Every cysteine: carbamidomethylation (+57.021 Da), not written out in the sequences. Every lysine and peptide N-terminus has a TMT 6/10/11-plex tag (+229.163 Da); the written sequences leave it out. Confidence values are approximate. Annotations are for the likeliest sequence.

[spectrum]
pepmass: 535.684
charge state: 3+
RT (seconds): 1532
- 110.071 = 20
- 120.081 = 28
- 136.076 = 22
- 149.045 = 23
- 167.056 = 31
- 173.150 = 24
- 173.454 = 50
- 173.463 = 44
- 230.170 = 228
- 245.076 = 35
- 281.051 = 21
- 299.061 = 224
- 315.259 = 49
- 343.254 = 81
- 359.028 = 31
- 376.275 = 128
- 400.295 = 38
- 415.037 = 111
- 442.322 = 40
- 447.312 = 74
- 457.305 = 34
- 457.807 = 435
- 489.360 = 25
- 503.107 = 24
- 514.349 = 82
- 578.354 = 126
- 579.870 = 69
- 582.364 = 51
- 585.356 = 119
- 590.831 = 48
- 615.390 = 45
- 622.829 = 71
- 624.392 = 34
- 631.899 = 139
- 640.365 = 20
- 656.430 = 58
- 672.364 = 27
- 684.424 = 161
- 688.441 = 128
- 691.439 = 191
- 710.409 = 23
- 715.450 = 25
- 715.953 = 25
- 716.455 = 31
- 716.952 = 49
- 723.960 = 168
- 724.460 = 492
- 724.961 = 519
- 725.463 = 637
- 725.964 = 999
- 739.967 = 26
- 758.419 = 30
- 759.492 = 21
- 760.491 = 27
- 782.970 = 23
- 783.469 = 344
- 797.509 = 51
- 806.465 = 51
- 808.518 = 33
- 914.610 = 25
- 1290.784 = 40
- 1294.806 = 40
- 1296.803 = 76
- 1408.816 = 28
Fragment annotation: 230.170 = tag ion | 315.259 = a1 | 343.254 = b1 | 376.275 = y1 | 400.295 = b3++ | 442.322 = b2 | 447.312 = y2 | 457.807 = b4++ | 514.349 = b5++ | 578.354 = y3 | 579.870 = b6++ | 582.364 = y6++ | 615.390 = b7++ | 631.899 = y7++ | 691.439 = y4 | 806.465 = y5 | 914.610 = b4
Peptide call: IVKDIMAK
How sure: near certain, 99%
Competing matches: none close
Elemental formula: C65[13C]12H136N13[15N]3O17S | Calculated monoisotopic mass: 1604.0304 Da | Share of listed intensity explained: 27% | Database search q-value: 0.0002 | From protein: Phosphoglycerate kinase 2 (PGK2, P07205) | Location: 265-272 | Taxon: Homo sapiens | Neutral mass: 1604.030 Da | Stretches of unproven order: none

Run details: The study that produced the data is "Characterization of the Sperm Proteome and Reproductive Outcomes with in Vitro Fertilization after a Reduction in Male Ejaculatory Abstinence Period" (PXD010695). The sample was obtained from Homo sapiens. Recorded for this sample: material: sperm from semen; clinical group: normal. The protein sample was treated with trypsin for digestion. Peptides were fragmented with HCD and the spectra were recorded on Orbitrap Fusion.